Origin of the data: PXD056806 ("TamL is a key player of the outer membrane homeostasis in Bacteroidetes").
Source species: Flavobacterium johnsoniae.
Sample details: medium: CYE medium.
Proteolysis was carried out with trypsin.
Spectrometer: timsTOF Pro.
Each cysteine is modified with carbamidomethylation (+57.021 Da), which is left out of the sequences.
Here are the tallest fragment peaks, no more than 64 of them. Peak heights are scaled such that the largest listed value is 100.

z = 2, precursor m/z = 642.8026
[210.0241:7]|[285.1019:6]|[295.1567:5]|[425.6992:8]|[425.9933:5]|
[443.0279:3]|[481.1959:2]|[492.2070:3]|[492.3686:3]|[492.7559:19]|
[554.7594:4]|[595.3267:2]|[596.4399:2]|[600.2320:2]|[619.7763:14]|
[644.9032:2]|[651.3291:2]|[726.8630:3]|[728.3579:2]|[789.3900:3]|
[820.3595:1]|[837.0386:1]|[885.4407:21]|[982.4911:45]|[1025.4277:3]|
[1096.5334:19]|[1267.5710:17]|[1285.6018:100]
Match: GMNPPHGQPGHR
Confidence: 90%
Other contenders: none found
Chemical formula: C53H81N21O15S | Calculated mass: 1283.5942 Da | Backbone bonds with an ion: 4 of 11 | Precursor neutral mass: 1283.591 Da | Order taken from the database: G1-M2, P5-H6, G7-R12
Ions assigned: 651.33 (y6), 885.44 (y8), 982.49 (y9), 1096.53 (y10), 295.16 (y2-NH3), 285.10 (b3-H2O)